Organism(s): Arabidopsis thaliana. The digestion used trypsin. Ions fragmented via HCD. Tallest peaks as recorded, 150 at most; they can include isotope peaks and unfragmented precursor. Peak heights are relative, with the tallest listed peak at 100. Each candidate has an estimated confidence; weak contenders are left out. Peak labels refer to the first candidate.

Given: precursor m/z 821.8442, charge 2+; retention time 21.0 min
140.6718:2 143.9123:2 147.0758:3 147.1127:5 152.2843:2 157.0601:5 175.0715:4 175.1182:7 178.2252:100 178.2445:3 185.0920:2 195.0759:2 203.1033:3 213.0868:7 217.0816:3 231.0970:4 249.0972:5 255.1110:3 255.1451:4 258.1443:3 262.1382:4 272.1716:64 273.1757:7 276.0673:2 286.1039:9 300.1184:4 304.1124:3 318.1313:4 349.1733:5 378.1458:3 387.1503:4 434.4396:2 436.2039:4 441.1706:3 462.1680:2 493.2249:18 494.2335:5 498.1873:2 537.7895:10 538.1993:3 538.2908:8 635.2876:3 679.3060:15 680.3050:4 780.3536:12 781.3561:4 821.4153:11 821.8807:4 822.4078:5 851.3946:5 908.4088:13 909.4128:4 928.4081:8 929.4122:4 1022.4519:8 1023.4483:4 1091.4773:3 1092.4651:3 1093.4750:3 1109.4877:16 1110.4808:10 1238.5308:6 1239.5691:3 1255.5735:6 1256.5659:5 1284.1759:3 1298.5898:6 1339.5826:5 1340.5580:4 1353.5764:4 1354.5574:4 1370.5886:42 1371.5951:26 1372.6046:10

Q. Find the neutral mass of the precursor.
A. With 1.00728 as the proton mass, (m/z − 1.00728) × 2 = 1641.674 Da.

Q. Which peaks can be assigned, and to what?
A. 147.11 (y1 +K) | 262.14 (y2 +D) | 349.17 (y3 +S) | 436.20 (y4 +S) | 493.22 (y5 +G) | 679.31 (y6 +W) | 780.35 (y7 +T) | 851.39 (y8 +A) | 908.41 (y9 +G) | 1022.45 (y10 +N) | 1109.49 (y11 +S) | 1238.53 (y12 +E) | 1339.58 (y13 +T) | 175.07 (b2 +SS) | 304.11 (b3 +E) | 1091.48 (y11-H2O) | 1092.47 (y11-NH3) | 157.06 (b2-H2O) | 286.10 (b3-H2O) | 387.15 (b4-H2O) | 147.08 (a2) | 300.12 (SET-H2O internal) | 318.13 (SET internal) | 680.31 (y6 M+1) | 781.36 (y7 M+1) | 909.41 (y9 M+1) | 1023.45 (y10 M+1) | 1093.48 (y11-NH3 M+1)

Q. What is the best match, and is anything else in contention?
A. SSETESNGATWGSSDK [0.99]

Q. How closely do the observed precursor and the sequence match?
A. The calculated m/z equals 821.8450; accordingly, the error equals -1.0 ppm.